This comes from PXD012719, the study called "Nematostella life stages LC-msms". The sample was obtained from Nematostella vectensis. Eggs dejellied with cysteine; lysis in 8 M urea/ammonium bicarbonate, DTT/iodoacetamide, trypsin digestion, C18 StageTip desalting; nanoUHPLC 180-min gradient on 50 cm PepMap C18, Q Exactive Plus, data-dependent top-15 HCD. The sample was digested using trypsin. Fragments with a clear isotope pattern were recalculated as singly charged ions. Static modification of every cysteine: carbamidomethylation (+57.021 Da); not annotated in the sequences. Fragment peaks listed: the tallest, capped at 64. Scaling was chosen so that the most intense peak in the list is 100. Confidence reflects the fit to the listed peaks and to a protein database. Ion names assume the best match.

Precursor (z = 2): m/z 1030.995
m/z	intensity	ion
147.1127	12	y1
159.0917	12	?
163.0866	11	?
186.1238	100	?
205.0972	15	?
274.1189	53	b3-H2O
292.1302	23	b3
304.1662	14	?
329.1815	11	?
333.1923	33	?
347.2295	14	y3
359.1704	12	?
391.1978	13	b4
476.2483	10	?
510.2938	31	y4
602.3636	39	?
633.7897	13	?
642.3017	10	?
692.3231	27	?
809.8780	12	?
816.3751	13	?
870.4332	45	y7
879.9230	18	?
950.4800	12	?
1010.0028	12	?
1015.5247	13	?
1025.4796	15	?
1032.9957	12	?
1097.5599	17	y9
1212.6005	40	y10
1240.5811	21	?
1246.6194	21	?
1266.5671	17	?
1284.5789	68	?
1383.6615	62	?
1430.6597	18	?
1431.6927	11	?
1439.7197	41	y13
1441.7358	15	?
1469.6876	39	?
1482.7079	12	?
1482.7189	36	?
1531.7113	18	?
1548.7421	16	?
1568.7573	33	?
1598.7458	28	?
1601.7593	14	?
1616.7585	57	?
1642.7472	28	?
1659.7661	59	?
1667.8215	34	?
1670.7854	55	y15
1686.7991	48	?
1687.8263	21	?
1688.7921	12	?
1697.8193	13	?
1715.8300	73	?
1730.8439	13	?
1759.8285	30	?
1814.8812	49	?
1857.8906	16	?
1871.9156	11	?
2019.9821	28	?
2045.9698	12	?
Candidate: GSFVACGGLDNICSIYSLK (prob. 99%)
Elemental formula: C89H141N23O29S2
Calculated mass: 2059.9707 Da
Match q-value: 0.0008
Protein match: Uncharacterized protein (NEMVEDRAFT_v1g105798, A7S5Z1)
Residues: 109-127
Cleavage: one end was not made by the enzyme
Order not shown by the fragments: G1-F3, A5-C6, G7-L9, N11-I12, C13-I15, S17-L18